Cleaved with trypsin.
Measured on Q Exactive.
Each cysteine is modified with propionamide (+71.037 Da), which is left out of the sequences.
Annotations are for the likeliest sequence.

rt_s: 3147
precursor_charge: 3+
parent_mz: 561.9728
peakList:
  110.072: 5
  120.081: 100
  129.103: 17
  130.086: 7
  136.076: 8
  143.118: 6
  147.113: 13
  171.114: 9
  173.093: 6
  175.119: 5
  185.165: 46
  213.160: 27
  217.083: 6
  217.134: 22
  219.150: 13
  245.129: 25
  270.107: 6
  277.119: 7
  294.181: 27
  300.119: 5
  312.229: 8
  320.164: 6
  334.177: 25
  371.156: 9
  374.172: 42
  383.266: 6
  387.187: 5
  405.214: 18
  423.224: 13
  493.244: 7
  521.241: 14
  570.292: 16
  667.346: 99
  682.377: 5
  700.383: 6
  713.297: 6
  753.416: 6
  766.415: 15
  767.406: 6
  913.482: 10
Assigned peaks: 147.11 -> y1 +K; 294.18 -> y2 +F; 423.22 -> y3 +E; 570.29 -> y4 +F; 667.35 -> y5 +P; 334.18 -> y5^2; 766.42 -> y6 +V; 913.48 -> y7 +F; 213.16 -> b2 +LV; 312.23 -> b3 +V; 383.27 -> b4 +A; 700.38 -> b7 +TDT; 129.10 -> y1-H2O; 130.09 -> y1-NH3; 405.21 -> y3-H2O; 682.38 -> b7-H2O; 753.42 -> b8-H2O; 185.17 -> a2; 143.12 -> int. VA-CO; 171.11 -> int. VA; 173.09 -> int. AT; 217.08 -> int. TD; 217.13 -> int. PF-CO; 245.13 -> int. PF; 277.12 -> int. FE; 374.17 -> int. PFE; 387.19 -> int. VATD; 521.24 -> int. PFEF; 120.08 -> imm F
Likeliest peptide: LVVATDTAFVPFEFK (confidence 99%)
Chemical formula: C82H122N16O22 | Theoretical neutral mass: 1682.8920 Da | Matched intensity: 89% | Backbone bonds with an ion: 11 of 14 | Order taken from the database: L1-V2, T5-T7